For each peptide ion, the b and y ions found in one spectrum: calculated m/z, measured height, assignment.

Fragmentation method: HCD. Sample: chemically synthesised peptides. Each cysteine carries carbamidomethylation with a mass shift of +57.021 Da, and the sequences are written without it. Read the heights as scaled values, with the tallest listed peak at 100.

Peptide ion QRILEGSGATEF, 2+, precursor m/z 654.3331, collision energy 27
<pre>
166.086=33 "y1"
285.167=7 "b2"
295.129=16 "y2"
392.719=4 "b7^2"
396.177=16 "y3"
398.251=6 "b3"
421.230=18 "b8^2"
456.749=19 "b9^2"
507.272=34 "b10^2"
511.335=24 "b4"
524.235=3 "y5"
571.794=19 "b11^2"
640.378=39 "b5"
668.289=5 "y7"
697.399=11 "b6"
784.431=25 "b7"
797.331=5 "y8"
841.453=31 "b8"
910.415=2 "y9"
912.490=100 "b9"
1013.537=79 "b10"
1142.580=39 "b11"
</pre>

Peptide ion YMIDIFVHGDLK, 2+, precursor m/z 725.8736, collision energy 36
<pre>
147.113=21 "y1"
260.197=42 "y2"
295.111=70 "b2"
375.224=7 "y3"
408.195=2 "b3"
432.245=38 "y4"
464.766=2 "y8^2"
522.280=10 "y9^2"
523.222=16 "b4"
569.304=100 "y5"
668.373=34 "y6"
815.441=44 "y7"
928.525=25 "y8"
1043.552=48 "y9"
1156.636=29 "y10"
1287.677=4 "y11"
</pre>

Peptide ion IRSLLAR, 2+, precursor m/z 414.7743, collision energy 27
<pre>
175.119=77 "y1"
246.156=7 "y2"
270.192=16 "b2"
357.224=4 "b3"
358.232=18 "y6^2"
359.240=8 "y3"
470.309=14 "b4"
472.324=11 "y4"
559.356=100 "y5"
583.393=45 "b5"
654.430=66 "b6"
</pre>

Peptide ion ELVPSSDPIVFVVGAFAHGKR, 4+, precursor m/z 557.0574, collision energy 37
<pre>
175.119=18 "y1"
243.134=58 "b2"
249.151=9 "y4^2"
284.669=5 "y5^2"
342.202=9 "b3"
358.204=9 "y6^2"
360.235=20 "y3"
393.722=8 "y7^2"
422.233=42 "y8^2"
439.255=3 "b4"
471.767=59 "y9^2"
497.294=23 "y4"
521.301=24 "y10^2"
568.331=27 "y5"
594.835=24 "y11^2"
644.370=15 "y12^2"
715.400=24 "y6"
728.346=9 "b7"
749.438=7 "y14^2"
786.437=15 "y7"
825.399=8 "b8"
843.458=100 "y8"
938.483=6 "b9"
942.527=69 "y9"
1037.551=3 "b10"
1041.595=15 "y10"
1188.664=13 "y11"
1287.732=5 "y12"
</pre>

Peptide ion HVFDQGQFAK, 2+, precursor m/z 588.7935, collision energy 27
<pre>
147.113=15 "y1"
218.150=10 "y2"
237.135=59 "b2"
314.148=3 "b5^2"
365.218=6 "y3"
384.203=4 "b3"
406.688=3 "b7^2"
480.222=3 "b8^2"
499.230=8 "b4"
550.298=4 "y5"
627.289=3 "b5"
678.357=14 "y6"
793.384=8 "y7"
812.369=15 "b7"
940.452=100 "y8"
959.437=11 "b8"
1030.474=10 "b9"
1039.521=20 "y9"
</pre>

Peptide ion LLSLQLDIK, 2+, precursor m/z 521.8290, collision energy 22
<pre>
147.113=4 "y1"
227.175=53 "b2"
260.197=9 "y2"
314.207=7 "b3"
375.224=3 "y3"
408.745=4 "y7^2"
427.292=1 "b4"
465.287=5 "y8^2"
488.308=4 "y4"
555.350=2 "b5"
616.366=9 "y5"
729.451=8 "y6"
783.461=4 "b7"
816.483=100 "y7"
929.567=7 "y8"
</pre>

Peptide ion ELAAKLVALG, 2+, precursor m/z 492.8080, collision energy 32
<pre>
189.123=100 "y2"
243.134=50 "b2"
260.160=12 "y3"
314.171=11 "b3"
385.208=7 "b4"
455.292=7 "b9^2"
513.303=7 "b5"
600.408=19 "y6"
626.387=18 "b6"
671.445=23 "y7"
725.456=19 "b7"
742.482=45 "y8"
796.493=70 "b8"
</pre>

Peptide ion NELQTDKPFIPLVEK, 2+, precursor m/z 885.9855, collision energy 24
<pre>
147.113=11 "y1"
244.093=29 "b2"
276.155=29 "y2"
357.177=26 "b3"
375.224=17 "y3"
485.235=18 "b4"
488.308=3 "y4"
585.361=100 "y5"
586.283=11 "b5"
593.809=2 "b10^2"
642.335=7 "b11^2"
643.871=1 "y11^2"
698.445=5 "y6"
698.877=7 "b12^2"
701.310=20 "b6"
707.901=19 "y12^2"
748.411=8 "b13^2"
764.443=62 "y13^2"
812.933=3 "b14^2"
828.964=8 "y14^2"
829.405=11 "b7"
845.513=2 "y7"
926.458=1 "b8"
942.566=55 "y8"
1070.661=24 "y9"
1073.526=4 "b9"
1185.688=12 "y10"
1186.610=64 "b10"
1283.663=2 "b11"
1286.735=26 "y11"
1396.747=9 "b12"
1414.794=9 "y12"
1495.816=16 "b13"
1527.878=2 "y13"
1624.858=8 "b14"
</pre>

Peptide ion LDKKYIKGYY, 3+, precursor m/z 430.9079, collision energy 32
<pre>
182.081=100 "y1"
229.118=13 "b2"
324.689=2 "b5^2"
345.145=10 "y2"
357.213=3 "b3"
381.231=1 "b6^2"
402.166=1 "y3"
445.279=5 "b7^2"
467.755=7 "y7^2"
473.790=6 "b8^2"
530.261=31 "y4"
531.803=33 "y8^2"
555.321=12 "b9^2"
589.316=45 "y9^2"
643.345=15 "y5"
648.372=11 "b5"
761.456=4 "b6"
806.408=14 "y6"
934.503=13 "y7"
</pre>

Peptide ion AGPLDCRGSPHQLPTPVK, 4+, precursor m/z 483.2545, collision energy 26
<pre>
129.066=19 "b2"
147.113=11 "y1"
226.119=3 "b3"
271.171=5 "y5^2"
343.234=8 "y3"
383.514=19 "b11^3"
391.742=2 "y7^2"
444.282=2 "y4"
454.230=2 "b5"
492.930=47 "y13^3"
508.798=2 "y9^2"
531.272=19 "y14^3"
541.334=25 "y5"
568.966=43 "y15^3"
574.767=12 "b11^2"
601.317=100 "y16^3"
620.325=72 "y17^3"
638.796=2 "b12^2"
654.419=9 "y6"
738.891=3 "y13^2"
782.477=6 "y7"
794.388=2 "b15^2"
796.404=4 "y14^2"
852.946=3 "y15^2"
</pre>